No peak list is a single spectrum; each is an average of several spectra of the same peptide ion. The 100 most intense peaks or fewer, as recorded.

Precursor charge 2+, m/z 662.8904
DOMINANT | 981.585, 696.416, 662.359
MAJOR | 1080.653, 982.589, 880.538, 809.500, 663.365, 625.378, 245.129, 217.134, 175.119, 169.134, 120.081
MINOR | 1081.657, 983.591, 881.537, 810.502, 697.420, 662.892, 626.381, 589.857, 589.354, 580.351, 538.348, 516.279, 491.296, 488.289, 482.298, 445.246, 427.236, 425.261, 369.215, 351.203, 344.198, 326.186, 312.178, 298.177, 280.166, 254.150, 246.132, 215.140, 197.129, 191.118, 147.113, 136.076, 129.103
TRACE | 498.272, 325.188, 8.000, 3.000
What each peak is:
175.119  y1 +R
312.178  y2 +H
425.261  y3 +L
538.348  y4 +I
625.378  y5 +S
696.416  y6 +A
809.500  y7 +I
880.538  y8 +A
981.585  y9 +T
491.296  y9^2
1080.653  y10 +V
589.354  y11^2 +P
245.129  b2 +FP
344.198  b3 +V
445.246  b4 +T
516.279  b5 +A
580.351  y11-18^2
326.186  b3-18
427.236  b4-18
498.272  b5-18
217.134  a2
488.289  a5
662.892  p^2
169.134  internal PV-28
197.129  internal PV
280.166  internal PVT-18
298.177  internal PVT
369.215  internal PVTA
482.298  internal PVTAI
120.081  F immonium
246.132  b2 iso1
589.857  y11^2 iso1
626.381  y5 iso1
697.420  y6 iso1
810.502  y7 iso1
881.537  y8 iso1
982.589  y9 iso1
983.591  y9 iso2
1081.657  y10 iso1
Shortlist: {"FPVTAIASILHR": 0.99}
Chemical formula: C62H101N17O15
Calculated mass: 1323.7663 Da
Intensity explained: 80%
Residues whose order the peaks leave open: none

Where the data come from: Sample organism: Escherichia coli. The peptide ions were fragmented by HCD.